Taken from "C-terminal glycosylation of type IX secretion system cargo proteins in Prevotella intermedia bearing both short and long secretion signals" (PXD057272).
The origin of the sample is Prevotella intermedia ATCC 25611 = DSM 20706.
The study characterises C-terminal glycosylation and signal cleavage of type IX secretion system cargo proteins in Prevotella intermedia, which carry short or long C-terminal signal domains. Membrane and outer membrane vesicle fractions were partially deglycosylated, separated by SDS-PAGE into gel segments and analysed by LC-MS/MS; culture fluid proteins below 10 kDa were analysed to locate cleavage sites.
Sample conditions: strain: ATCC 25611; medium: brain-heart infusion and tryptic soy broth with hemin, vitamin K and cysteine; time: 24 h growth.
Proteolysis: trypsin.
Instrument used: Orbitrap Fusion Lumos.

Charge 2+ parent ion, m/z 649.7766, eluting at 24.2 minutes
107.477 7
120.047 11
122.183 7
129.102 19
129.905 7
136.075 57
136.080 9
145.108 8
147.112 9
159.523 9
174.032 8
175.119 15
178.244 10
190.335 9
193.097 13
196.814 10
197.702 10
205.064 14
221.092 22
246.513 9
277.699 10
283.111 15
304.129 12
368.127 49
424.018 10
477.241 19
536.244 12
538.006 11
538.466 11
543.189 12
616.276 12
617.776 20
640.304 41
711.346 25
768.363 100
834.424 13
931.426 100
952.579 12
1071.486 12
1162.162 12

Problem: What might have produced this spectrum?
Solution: YGM[Oxidation]YGAYNSTR
Probability correct: 99%

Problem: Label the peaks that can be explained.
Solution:
136.075,immonium Y
175.119,y1
193.097,a2
205.064,internal-GM[Oxidation]
221.092,b2
304.129,b3-CH4SO
368.127,b3
477.241,y4
617.776,precursor-CH4SO²⁺
640.304,y5
711.346,y6
768.363,y7
931.426,y8
1071.486,y10-CH4SO

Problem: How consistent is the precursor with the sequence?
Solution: With a calculated m/z of 649.7771, the error comes to -0.8 ppm.

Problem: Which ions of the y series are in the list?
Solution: y1, y4, y5, y6, y7 and y8.

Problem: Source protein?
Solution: Peptidase M16 (CTM58_01135, A0A2M8TSA9), residues 682 to 692; it is shared, with other genes numbering 13.

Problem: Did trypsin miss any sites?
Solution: No site was missed.